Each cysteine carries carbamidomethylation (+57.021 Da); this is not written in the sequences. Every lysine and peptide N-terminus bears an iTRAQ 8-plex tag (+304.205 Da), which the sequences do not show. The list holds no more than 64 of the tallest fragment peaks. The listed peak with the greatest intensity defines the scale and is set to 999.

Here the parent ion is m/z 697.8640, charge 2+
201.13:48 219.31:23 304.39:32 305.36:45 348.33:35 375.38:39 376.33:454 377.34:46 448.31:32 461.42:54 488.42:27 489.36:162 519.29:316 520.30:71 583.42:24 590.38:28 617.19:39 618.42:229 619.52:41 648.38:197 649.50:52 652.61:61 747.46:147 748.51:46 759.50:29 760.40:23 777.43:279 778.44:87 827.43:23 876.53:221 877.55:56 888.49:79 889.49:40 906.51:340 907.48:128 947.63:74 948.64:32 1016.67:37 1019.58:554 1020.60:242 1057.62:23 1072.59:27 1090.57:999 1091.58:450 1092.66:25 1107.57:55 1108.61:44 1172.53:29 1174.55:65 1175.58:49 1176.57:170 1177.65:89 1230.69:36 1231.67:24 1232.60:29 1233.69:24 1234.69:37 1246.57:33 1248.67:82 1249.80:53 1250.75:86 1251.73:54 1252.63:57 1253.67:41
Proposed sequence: ALEEEACLR
Certainty: 99%
PTMs: only the fixed ones
Monoisotopic mass: 1393.7178 Da
Mass error: -3.1 ppm
Matched intensity: 58%
Cleavages seen: 7 of 8
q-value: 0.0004
Observed mass: 1393.713 Da
Assignments: {"a1+": 348.33, "b1+": 376.33, "b1+ isotope": 377.34, "y3+": 448.31, "a2+": 461.42, "b2+": 489.36, "y4+": 519.29, "y4+ isotope": 520.30, "a3+": 590.38, "b3+": 618.42, "b3+ isotope": 619.52, "y5+": 648.38, "y5+ isotope": 649.50, "b4+": 747.46, "b4+ isotope": 748.51, "y6-H2O+": 759.50, "y6+": 777.43, "y6+ isotope": 778.44, "b5+": 876.53, "b5+ isotope": 877.55, "y7-H2O+": 888.49, "y7+": 906.51, "y7+ isotope": 907.48, "b6+": 947.63, "b6+ isotope": 948.64, "y8+": 1019.58, "y8+ isotope": 1020.60, "b7+": 1107.57, "b7+ isotope": 1108.61}

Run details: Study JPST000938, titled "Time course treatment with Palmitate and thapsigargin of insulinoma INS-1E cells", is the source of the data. The sample was sourced from Rattus rattus. The protease used was trypsin. These are CID spectra acquired on LTQ Orbitrap Velos. Fragment m/z values are accurate only to about 0.5.